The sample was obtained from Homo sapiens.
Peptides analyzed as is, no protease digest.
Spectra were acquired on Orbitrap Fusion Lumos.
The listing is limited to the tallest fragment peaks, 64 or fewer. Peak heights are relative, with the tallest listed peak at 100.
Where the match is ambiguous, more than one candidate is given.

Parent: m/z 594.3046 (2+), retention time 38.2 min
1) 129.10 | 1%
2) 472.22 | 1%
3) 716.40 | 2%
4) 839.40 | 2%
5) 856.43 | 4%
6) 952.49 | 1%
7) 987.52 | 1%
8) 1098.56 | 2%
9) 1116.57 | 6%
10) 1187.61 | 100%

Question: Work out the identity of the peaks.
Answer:
- y6, 716.40
- y8 +RD, 987.52
- y9 +E, 1116.57
- b4, 472.22
- b7 +LRD, 856.43
- b9 +IE, 1098.56
- b7-NH3, 839.40
- b8-NH3, 952.49
- precursor, 1187.61

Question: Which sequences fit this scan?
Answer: AERDLRDIEA - 98%

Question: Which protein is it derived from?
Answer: Protein strawberry notch homolog 2 (SBNO2, Q9Y2G9), residues 316 to 325.

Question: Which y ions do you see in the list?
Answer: y6, y8 and y9.